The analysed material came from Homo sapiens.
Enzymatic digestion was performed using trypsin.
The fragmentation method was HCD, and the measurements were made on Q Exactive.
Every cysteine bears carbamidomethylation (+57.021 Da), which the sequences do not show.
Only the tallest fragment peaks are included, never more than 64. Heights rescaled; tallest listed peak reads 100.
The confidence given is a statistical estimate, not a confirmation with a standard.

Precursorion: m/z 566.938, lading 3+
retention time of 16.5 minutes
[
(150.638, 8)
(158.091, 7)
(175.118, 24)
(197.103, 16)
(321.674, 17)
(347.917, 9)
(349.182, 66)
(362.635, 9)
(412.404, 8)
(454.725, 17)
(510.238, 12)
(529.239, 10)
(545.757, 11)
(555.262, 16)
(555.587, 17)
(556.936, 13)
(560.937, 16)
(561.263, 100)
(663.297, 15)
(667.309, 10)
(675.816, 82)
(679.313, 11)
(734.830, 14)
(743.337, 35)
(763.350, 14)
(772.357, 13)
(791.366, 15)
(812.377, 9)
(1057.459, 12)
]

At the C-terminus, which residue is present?
Arginine, written R.

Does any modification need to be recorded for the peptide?
None.

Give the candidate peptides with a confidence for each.
GRQGSRHEQAQDSSR
Confidence: 99%
Could also be: none in contention

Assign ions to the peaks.
y1-NH3 = 158.091, y1 = 175.118, b2-NH3 = 197.103, b6^2 = 321.674, y3 = 349.182, b8^2 = 454.725, b9-NH3^2 = 510.238, y9^2 = 529.239, b10-NH3^2 = 545.757, prec-H2O^3 = 560.937, prec-NH3^3 = 561.263, y6 = 663.297, b12-NH3^2 = 667.309, b12^2 = 675.816, y12^2 = 679.313, y13-NH3^2 = 734.830, y13^2 = 743.337, y7 = 791.366, y14-H2O^2 = 812.377, y9 = 1057.459

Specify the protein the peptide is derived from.
Filaggrin (FLG, P20930), residues 2761 to 2775.

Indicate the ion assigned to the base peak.
The identity of the m/z 561.263 peak is prec-NH3^3: the whole peptide after loss of ammonia.